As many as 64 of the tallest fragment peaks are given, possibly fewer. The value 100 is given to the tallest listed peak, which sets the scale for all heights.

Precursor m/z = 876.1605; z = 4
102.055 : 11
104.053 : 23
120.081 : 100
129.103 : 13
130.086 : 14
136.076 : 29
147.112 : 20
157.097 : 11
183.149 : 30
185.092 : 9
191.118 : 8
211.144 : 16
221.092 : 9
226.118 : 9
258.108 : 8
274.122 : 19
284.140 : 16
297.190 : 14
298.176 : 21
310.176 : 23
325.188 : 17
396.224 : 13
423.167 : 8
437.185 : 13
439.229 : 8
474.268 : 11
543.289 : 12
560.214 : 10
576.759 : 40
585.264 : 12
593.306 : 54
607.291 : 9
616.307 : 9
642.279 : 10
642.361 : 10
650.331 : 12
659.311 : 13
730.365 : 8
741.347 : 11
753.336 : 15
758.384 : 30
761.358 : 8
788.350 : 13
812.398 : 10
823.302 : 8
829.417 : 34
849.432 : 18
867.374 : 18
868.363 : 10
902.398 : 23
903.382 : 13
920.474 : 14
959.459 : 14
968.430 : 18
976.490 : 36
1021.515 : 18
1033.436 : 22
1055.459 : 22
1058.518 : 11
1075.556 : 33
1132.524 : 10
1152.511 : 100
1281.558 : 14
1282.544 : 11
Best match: VGYNPAGVAFVPISGFNGDNMLEPSTNC(cam)PWYK
Probability: 90%
Modified residues: carbamidomethylation on C28; Calculated monoisotopic mass: 3500.6169 Da; Precursor mass error: -1.2 ppm; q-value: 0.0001; Organism: Neurospora crassa
Assignments: imm. E at 102.055, imm. M at 104.053, imm. F at 120.081, a2 at 129.103, y1-NH3 at 130.086, imm. Y at 136.076, y1 at 147.112, b2 at 157.097, PI-CO internal at 183.149, PS internal at 185.092, PI internal at 211.144, GY internal at 221.092, PAG internal at 226.118, PW internal at 284.140, PIS internal at 298.176, y2 at 310.176, PAGV internal at 325.188, PAGVA internal at 396.224, PAGVAF internal at 543.289, PSTNC(cam) internal at 560.214, y9++ at 576.759, b6-NH3 at 585.264, y4 at 593.306, PISGFN internal at 616.307, b7-NH3 at 642.279, b7 at 659.311, b8-NH3 at 741.347, y5 at 753.336, b8 at 758.384, b9-NH3 at 812.398, b9 at 829.417, y6 at 867.374, b10-NH3 at 959.459, y7 at 968.430, b10 at 976.490, y8 at 1055.459, b11-NH3 at 1058.518, b11 at 1075.556, y9 at 1152.511, y10 at 1281.558

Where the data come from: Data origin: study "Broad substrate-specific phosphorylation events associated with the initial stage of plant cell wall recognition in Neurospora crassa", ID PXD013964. The sample was sourced from Neurospora crassa. The study asks how Neurospora crassa changes protein phosphorylation in the first minutes after sensing plant cell wall-related sugars. Sucrose-grown wild-type mycelium was starved briefly, then shifted for 2 min to D-galacturonic acid plus L-rhamnose, D-glucose, D-xylose, cellobiose or glucomannodextrins, or kept for 1 h without carbon, with 4 biological replicates. Global proteome and IMAC-enriched phosphoproteome were measured label-free. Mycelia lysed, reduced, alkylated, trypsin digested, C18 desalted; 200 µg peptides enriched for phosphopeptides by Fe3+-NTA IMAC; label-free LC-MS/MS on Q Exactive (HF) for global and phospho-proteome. The sample: strain: FGSC 2489; genotype: wild type; medium: Vogel's salts, pre-grown on 2% sucrose; treatment: glucomannodextrins; dose: 2 mM; time: 2 minute. The protein sample was treated with trypsin for digestion.